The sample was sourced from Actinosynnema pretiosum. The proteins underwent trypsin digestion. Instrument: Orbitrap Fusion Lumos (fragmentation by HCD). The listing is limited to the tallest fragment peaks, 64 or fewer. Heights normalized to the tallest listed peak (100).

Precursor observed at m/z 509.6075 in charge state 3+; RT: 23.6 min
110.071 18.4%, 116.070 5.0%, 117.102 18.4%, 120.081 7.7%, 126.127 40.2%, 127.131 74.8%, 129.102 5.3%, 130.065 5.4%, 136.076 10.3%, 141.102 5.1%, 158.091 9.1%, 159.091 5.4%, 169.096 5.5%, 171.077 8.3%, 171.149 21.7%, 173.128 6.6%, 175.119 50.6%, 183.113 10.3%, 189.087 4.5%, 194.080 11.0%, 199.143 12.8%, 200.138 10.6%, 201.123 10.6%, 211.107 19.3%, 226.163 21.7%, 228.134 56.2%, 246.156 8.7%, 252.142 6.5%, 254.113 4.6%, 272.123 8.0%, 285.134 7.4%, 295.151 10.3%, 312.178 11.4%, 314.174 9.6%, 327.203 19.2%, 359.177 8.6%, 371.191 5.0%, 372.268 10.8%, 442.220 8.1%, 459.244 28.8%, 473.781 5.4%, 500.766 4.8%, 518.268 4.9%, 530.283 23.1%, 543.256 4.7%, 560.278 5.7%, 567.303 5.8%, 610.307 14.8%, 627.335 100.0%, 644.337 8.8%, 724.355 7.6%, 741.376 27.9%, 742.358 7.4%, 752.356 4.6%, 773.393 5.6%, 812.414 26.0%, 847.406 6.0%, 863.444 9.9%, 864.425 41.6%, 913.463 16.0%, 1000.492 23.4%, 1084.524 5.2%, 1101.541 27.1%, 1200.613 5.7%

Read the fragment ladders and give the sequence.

A neutral mass of 1525.801 Da follows from the precursor at m/z 509.6075 with charge 3+.

We read the y series from the C-terminus, starting from water plus a proton (19.018):
y1 175.119: +156.101 = R
y2 312.178: +137.059 = H
y3 459.244: +147.066 = F
y4 530.283: +71.039 = A
y5 627.335: +97.052 = P
y6 741.376: +114.041 = N
y7 812.414: +71.038 = A
y8 913.463: +101.049 = T
y9 1000.492: +87.029 = S
y10 1101.541: +101.049 = T
y11 1200.613: +99.072 = V
Between the last y ion and the whole peptide (MH+): 326.19 = an open gap

The b series is read from the N-terminus and starts from a proton (1.007):
b2 228.134: +227.127 = possibly A + R, or L/I + N, or Q + V (order not shown)
b3 327.203: +99.069 = V

Combined: (227.127 Da)VVTSTANPAFHR. These steps give only the mass of each gap.

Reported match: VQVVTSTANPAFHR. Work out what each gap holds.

The gap of 227.127 is VQ, calculated 227.127.
Total: 1525.800 Da calculated, 1525.801 Da from the precursor.

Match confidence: 99%
What each peak is: 110.071 H immonium; 120.081 F immonium; 141.102 int(PA-CO); 158.091 y_1-NH3; 169.096 int(PA); 171.077 int(TS-H2O); 171.149 int(VV-CO); 173.128 int(VT-CO); 175.119 y_1; 183.113 int(VT-H2O); 189.087 int(TS); 199.143 int(VV); 200.138 a_2; 201.123 int(VT); 211.107 b_2-NH3; 228.134 b_2; 285.134 int(FH); 295.151 y_2-NH3; 312.178 y_2; 314.174 y_5++; 327.203 b_3; 371.191 y_6++; 442.220 y_3-NH3; 459.244 y_3; 530.283 y_4; 610.307 y_5-NH3; 627.335 y_5; 724.355 y_6-NH3; 741.376 y_6; 812.414 y_7; 913.463 y_8; 1000.492 y_9; 1084.524 y_10-NH3; 1101.541 y_10; 1200.613 y_11